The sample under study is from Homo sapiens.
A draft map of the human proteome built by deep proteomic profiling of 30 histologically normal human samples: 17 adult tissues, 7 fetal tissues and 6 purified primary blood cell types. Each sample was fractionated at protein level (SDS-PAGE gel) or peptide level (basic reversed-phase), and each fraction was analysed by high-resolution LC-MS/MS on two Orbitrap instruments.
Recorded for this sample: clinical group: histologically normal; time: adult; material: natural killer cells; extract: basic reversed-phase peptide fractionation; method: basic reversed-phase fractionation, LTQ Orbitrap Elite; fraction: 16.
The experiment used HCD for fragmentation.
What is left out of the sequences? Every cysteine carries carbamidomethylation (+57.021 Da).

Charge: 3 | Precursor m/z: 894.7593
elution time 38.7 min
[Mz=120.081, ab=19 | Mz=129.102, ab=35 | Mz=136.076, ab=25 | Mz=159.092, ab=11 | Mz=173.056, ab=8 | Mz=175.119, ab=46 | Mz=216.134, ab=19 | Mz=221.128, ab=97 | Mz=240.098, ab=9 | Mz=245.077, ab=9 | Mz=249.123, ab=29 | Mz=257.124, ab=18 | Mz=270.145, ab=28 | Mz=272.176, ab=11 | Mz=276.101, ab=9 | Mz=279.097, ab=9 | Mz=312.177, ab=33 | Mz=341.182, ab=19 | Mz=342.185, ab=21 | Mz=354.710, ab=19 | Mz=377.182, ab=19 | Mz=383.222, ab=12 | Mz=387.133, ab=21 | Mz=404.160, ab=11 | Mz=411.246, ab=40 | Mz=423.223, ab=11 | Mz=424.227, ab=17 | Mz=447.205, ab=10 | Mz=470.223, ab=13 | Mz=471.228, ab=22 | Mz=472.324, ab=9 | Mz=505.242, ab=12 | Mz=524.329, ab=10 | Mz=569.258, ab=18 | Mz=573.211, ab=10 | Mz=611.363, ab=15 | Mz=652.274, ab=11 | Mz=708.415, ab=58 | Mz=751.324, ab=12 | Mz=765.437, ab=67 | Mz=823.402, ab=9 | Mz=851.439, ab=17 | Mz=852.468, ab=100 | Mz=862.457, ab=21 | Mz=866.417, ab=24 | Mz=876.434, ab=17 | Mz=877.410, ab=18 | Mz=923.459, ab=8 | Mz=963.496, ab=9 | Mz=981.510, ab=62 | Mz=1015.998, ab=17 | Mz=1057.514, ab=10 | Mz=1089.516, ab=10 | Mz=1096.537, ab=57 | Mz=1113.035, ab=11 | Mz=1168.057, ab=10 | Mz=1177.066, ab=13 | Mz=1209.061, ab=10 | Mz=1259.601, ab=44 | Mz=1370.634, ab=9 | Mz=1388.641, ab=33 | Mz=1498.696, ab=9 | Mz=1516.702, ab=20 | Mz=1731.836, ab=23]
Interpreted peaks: {"175.119": "y1+", "312.177": "y2+", "411.246": "y3+", "524.329": "y4+", "611.363": "y5+", "708.415": "y6+", "354.710": "y6++", "765.437": "y7+", "383.222": "y7++", "852.468": "y8+", "981.510": "y9+", "1096.537": "y10+", "1259.601": "y11+", "1388.641": "y12+", "1516.702": "y13+", "1731.836": "y15+", "866.417": "y15++", "1015.998": "y17++", "1089.516": "y18++", "249.123": "b2+", "377.182": "b3+", "505.242": "b4+", "652.274": "b5+", "963.496": "y9-H2O+", "1370.634": "y12-H2O+", "1498.696": "y13-H2O+", "1057.514": "y18-CH4SO++", "1209.061": "y20-NH3++", "221.128": "a2+", "216.134": "internal-SK", "245.077": "internal-DE", "257.124": "internal-QQ", "276.101": "internal-QM[Oxidation]", "279.097": "internal-YD", "404.160": "internal-QQM[Oxidation]", "447.205": "internal-M[Oxidation]WI", "120.081": "imm(F)", "136.076": "imm(Y)", "159.092": "imm(W)"}
Interpretation: TFQQM[Oxidation]WISKQEYDESGPSIVHR 0.99
Modified residues: oxidation on M5 | Explained intensity: 73% | Backbone bonds with an ion: 18 of 21 | Order taken from the database: T1-F2, W6-I7, S8-K9